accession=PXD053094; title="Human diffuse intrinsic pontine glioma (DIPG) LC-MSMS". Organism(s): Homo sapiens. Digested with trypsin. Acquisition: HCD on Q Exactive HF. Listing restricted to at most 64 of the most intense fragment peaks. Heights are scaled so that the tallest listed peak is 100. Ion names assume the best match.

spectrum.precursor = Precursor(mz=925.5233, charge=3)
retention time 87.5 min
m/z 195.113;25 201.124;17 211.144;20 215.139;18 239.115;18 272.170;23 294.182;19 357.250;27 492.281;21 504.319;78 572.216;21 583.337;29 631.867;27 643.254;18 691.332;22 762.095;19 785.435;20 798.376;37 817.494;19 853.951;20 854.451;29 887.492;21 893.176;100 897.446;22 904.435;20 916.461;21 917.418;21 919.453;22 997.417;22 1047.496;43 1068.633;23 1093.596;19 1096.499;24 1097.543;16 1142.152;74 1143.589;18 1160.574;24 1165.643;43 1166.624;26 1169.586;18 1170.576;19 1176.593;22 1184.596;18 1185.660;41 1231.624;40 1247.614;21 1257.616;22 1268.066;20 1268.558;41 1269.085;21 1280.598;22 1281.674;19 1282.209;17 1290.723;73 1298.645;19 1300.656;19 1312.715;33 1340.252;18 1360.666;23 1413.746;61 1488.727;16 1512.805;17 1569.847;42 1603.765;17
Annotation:
195.113 → b2+
294.182 → y2+
492.281 → b5+
504.319 → y4+
631.867 → b13++
785.435 → y14++
817.494 → y7+
853.951 → y15++
854.451 → y15++ isotope
1068.633 → b11+
1093.596 → y20++
1142.152 → y21++
1165.643 → y10+
1185.660 → y22++
1282.209 → y24-NH3++
1290.723 → y24++
1312.715 → y11+
1413.746 → y12+
1512.805 → y13+
1569.847 → y14+
Sequence: PPPLSPPVLGLHGVTFGYQGQKPLFK
How sure: 0.99
Alternatives: none
Modifications: none
Molecular formula: C134H204N32O32
Explained intensity: 40%
Bond coverage: 13 of 25
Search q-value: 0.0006
Protein: ATP-binding cassette sub-family F member 1 (ABCF1, Q8NE71)
Residues: 617-642
Cleavage: one end was not made by the enzyme
Stretches of unproven order: P3-L4, P7-L11, G17-Q19, G20-K22, P23-L24, F25-K26